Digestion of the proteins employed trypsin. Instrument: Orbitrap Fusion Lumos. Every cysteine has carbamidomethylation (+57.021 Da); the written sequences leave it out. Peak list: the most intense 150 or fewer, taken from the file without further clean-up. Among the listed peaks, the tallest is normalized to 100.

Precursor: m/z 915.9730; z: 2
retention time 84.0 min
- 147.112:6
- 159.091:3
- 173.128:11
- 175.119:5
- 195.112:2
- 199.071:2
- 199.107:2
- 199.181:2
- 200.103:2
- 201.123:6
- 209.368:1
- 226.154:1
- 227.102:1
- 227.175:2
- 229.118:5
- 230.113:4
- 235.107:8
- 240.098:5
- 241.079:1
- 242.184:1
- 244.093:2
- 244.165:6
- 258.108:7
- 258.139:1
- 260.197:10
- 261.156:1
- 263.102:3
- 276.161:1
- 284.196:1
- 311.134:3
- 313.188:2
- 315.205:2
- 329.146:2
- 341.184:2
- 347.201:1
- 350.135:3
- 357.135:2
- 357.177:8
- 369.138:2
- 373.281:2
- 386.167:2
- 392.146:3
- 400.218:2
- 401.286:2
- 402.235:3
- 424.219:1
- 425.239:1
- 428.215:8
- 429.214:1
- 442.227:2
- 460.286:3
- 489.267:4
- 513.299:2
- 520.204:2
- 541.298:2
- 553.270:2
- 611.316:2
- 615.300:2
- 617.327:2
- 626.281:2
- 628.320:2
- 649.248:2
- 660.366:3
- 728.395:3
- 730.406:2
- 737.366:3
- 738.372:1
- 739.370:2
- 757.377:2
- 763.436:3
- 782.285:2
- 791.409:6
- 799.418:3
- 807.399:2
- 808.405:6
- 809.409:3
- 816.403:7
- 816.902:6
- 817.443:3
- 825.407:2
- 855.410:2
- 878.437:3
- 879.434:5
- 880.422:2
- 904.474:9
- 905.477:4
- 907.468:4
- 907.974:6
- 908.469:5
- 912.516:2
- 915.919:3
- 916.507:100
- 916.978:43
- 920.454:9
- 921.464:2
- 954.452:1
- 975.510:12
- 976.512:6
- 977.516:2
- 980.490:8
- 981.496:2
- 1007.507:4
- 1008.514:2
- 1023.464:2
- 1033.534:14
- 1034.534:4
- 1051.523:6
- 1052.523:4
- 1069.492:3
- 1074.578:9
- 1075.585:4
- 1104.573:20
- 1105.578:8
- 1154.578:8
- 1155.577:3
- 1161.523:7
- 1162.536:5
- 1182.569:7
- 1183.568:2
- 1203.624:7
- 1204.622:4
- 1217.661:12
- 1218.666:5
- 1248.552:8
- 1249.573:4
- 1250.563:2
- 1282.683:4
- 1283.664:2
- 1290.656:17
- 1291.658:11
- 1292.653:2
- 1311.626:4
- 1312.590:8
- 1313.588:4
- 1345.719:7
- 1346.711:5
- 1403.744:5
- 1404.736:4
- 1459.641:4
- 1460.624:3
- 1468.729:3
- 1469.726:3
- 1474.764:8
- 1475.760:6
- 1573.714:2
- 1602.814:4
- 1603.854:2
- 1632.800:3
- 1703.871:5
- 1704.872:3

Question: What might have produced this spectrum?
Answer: VEQALSEVASSLQSSAPK
Probability correct: 99%

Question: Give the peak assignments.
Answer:
- y1, 147.112
- a2, 201.123
- y2-H2O, 226.154
- b2, 229.118
- y2, 244.165
- int. EQA-H2O, 311.134
- int. QAL, 313.188
- y3, 315.205
- int. EQA, 329.146
- b3, 357.177
- a4, 400.218
- y4, 402.235
- b4, 428.215
- b4 isotope, 429.214
- int. EQAL, 442.227
- y5, 489.267
- b5, 541.298
- y6, 617.327
- y7, 730.406
- b7-H2O, 739.370
- b7, 757.377
- y8, 817.443
- y9, 904.474
- y9 isotope, 905.477
- precursor-NH3 2+, 907.468
- precursor-NH3 2+ isotope, 907.974
- precursor-NH3 2+ 2nd isotope, 908.469
- y10, 975.510
- y10 isotope, 976.512
- y10 2nd isotope, 977.516
- y11, 1074.578
- y11 isotope, 1075.585
- y12, 1203.624
- y12 isotope, 1204.622
- y13, 1290.656
- y13 isotope, 1291.658
- y13 2nd isotope, 1292.653
- y14, 1403.744
- y14 isotope, 1404.736
- y15, 1474.764
- y15 isotope, 1475.760
Probably mixed in: KTQEQLALEMAELTAR (2+), giving y1 175.119, y3 347.201, y4 460.286, y6 660.366, b6 728.395, y7 791.409, b8 912.516, y8 920.454, y9 1033.534, y10 1104.573, y11 1217.661, y12 1345.719, y14 1602.814, y15 1703.871